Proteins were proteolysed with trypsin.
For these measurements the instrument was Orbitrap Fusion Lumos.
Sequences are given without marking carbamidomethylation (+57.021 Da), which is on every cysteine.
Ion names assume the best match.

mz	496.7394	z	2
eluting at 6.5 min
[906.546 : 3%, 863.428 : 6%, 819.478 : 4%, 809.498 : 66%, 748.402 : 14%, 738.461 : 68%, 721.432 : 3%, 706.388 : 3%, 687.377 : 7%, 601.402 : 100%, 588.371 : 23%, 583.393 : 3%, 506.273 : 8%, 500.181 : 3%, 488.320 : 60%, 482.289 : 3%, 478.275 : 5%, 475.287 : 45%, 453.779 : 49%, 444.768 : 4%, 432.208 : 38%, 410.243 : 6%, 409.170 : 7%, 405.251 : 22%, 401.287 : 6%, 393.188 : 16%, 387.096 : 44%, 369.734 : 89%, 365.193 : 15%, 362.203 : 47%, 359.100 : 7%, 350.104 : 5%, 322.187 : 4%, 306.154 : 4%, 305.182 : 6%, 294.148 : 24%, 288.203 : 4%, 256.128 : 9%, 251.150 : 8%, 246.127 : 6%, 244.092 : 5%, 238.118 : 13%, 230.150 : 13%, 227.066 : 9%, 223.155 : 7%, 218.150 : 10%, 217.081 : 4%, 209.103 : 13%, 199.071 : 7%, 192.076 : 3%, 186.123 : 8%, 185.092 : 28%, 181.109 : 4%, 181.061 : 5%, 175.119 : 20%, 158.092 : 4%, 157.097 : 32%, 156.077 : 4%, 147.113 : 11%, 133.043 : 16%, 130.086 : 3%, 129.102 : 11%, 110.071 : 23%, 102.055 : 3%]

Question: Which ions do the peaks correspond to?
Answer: y1 (147.113), y2 (218.150), y3 (305.182), y4 (362.203), y5 (475.287), y6 (588.371), y7 (748.402), y8 (863.428), y1-H2O (129.102), y1-NH3 (130.086), b2-H2O (227.066), b3-H2O (387.096), b4-H2O (500.181), a1 (102.055), a2 (217.081), imm. C(cam) (133.043)

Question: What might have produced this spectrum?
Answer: EDCLLGSAK
Reliability: 99%
Probable second peptide in the scan: SPAHLSLIR, 2+, precursor 497.30. Ions: y1 (175.119), b2 (185.092), b3 (256.128), y2 (288.203), b4 (393.188), y3 (401.287), y4 (488.320), b5 (506.273), y5 (601.402), b7 (706.388), y6 (738.461), y7 (809.498), y8 (906.546)